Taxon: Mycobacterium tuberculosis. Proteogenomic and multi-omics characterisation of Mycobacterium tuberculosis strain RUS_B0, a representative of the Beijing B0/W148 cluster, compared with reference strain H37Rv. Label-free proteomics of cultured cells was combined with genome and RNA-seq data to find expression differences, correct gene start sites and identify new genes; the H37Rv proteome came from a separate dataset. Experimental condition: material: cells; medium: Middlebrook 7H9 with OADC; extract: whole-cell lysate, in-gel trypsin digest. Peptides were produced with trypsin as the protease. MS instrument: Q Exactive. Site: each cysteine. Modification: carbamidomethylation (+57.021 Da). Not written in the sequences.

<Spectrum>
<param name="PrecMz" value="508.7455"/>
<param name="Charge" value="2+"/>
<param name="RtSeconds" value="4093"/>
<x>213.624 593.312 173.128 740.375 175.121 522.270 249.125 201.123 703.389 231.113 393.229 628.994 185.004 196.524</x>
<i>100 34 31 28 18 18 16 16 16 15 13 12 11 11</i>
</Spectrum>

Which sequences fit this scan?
{"EFFAEFAR": "high, 99%"}

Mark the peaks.
175.121 -> y1, 249.125 -> a2, 393.229 -> y3, 522.270 -> y4, 593.312 -> y5, 740.375 -> y6

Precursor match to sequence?
m/z calculated: 508.7454. Resulting error: +0.1 ppm.

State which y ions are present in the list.
y1, y3, y4, y5 and y6.

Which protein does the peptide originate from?
Citrate lyase subunit beta (mcl1, A0A045K5Y1), residues 250 to 257; number of other genes with the same peptide: 1.